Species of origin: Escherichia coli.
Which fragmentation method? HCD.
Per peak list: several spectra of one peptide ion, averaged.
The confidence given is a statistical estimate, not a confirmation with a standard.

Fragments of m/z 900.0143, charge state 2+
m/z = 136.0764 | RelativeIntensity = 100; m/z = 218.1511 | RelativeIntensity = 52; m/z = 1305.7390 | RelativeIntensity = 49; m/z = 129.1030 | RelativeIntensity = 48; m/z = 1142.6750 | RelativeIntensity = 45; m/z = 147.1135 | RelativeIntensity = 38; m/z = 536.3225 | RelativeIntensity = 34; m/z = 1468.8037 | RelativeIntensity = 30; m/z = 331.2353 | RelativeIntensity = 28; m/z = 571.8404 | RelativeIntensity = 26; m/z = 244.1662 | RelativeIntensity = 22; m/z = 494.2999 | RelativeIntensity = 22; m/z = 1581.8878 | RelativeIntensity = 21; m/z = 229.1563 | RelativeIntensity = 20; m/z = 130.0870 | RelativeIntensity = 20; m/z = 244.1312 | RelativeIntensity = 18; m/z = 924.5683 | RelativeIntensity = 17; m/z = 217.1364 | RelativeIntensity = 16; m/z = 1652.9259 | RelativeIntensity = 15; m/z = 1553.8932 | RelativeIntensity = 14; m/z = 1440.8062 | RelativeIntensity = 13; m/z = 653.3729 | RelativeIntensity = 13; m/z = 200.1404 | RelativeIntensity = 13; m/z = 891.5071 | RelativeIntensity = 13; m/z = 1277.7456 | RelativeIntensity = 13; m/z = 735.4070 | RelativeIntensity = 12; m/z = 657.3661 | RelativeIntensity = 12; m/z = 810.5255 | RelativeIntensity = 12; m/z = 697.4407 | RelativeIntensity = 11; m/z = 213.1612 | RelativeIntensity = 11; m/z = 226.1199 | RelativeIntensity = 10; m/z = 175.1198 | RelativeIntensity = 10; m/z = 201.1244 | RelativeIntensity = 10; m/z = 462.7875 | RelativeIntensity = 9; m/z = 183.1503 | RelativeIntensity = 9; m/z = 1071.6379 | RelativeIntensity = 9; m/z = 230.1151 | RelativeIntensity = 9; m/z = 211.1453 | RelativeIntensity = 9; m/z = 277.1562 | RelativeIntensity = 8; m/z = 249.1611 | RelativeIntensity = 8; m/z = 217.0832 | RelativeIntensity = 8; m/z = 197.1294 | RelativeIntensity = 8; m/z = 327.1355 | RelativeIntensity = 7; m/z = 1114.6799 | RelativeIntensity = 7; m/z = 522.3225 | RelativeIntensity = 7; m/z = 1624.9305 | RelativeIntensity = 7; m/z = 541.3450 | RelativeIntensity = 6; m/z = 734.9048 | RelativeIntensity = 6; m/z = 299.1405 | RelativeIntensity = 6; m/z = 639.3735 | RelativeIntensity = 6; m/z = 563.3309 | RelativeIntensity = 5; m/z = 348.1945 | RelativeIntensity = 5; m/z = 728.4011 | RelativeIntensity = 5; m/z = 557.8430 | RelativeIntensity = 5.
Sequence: RTLGIGVINFAYYLAK
Confidence in the match: 0.99
Modified residues: none
Formula: C86H135N21O21
Calculated monoisotopic mass: 1798.0141 Da
Bonds covered: 10 of 15
Protein: Ribonucleoside-diphosphate reductase 1 subunit alpha (nrdA, P00452)
Position in protein: 511-526
Marked peaks: y1-H2O 129.10, y1-NH3 130.09, immonium Y 136.08, y1 147.11, y2-H2O 200.14, y2-NH3 201.12, internal VI 213.16, y2 218.15, internal YL-CO 249.16, internal YL 277.16, internal YY-CO 299.14, internal YY 327.14, y3 331.24, internal YLA 348.19, b9++ 462.79, y4 494.30, b10++ 536.32, b5 541.35, b11-NH3++ 563.33, b11++ 571.84, b12++ 653.37, y5 657.37, b7 697.44, y6 728.40, b13++ 734.90, b8 810.53, precursor-NH3++ 891.51, b9 924.57, b10 1071.64, a11 1114.68, b11 1142.68, a12 1277.75, b12 1305.74, a13 1440.81, b13 1468.80, a14 1553.89, b14 1581.89, y15-H2O 1624.93, b15 1652.93